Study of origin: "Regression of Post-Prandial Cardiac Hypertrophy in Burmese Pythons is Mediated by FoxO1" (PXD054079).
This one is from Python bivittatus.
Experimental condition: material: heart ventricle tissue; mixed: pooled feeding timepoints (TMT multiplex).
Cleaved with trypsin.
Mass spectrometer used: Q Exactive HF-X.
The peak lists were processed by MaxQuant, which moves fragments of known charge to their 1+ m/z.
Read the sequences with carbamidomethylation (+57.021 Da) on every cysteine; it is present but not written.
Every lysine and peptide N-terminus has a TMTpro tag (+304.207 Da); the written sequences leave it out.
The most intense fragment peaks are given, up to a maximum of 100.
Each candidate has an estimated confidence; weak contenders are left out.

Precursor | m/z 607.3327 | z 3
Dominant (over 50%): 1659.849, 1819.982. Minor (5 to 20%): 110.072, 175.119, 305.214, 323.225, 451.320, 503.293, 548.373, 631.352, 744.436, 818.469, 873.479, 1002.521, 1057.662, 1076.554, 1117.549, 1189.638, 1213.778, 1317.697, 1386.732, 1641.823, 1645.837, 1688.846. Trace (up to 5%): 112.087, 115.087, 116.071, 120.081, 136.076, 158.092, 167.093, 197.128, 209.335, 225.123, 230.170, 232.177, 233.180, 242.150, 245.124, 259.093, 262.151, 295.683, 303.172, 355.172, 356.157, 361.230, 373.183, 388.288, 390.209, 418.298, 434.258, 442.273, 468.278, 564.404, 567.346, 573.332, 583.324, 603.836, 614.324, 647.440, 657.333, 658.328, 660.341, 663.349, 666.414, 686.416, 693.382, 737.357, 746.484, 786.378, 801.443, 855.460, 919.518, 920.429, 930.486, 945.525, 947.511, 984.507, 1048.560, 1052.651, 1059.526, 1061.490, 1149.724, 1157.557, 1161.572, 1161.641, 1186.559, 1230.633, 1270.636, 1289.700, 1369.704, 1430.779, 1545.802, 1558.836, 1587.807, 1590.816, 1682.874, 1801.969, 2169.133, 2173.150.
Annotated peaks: precursor+ = 1819.982, b8+ = 1317.697, y8+ = 1002.521, b4+ = 818.469, y1+ = 175.119, y6+ = 744.436, y5+ = 631.352, b6+ = 1076.554, y7+ = 873.479, tag ion = 305.214, b7+ = 1189.638, y11+ = 1386.732, y4+ = 503.293, y9+ = 1117.549, y10+ = 1230.633, y1-NH3+ = 158.092, y3+ = 390.209, y2+ = 262.151, b2-NH3+ = 573.332, a8+ = 1289.700, b4-NH3+ = 801.443, b9+ = 1430.779, a6+ = 1048.560, b6-NH3+ = 1059.526, b5+ = 947.511, imm. R-NH3 = 112.087, b2++ = 295.683, y3-NH3+ = 373.183, y5-NH3+ = 614.324, b1+ = 434.258, b5-NH3+ = 930.486, y2-NH3+ = 245.124, b10+ = 1558.836, a5+ = 919.518, y8-H2O+ = 984.507, a7+ = 1161.641, y7-H2O+ = 855.460, b3-NH3+ = 686.416, y11-NH3+ = 1369.704
Match: ERLDEELQIQSR (prob. 99%)
Formula: C70[13C]7H131N21[15N]2O27 | Precursor mass error: +0.1 ppm | Bonds covered: 11 of 11 | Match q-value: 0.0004 | Protein match: Mitochondrial import inner membrane translocase subunit TIM16 (PAM16, A0A9F3QU27) | Protein positions: 56-67 | Taxon: Python bivittatus | Order taken from the database: none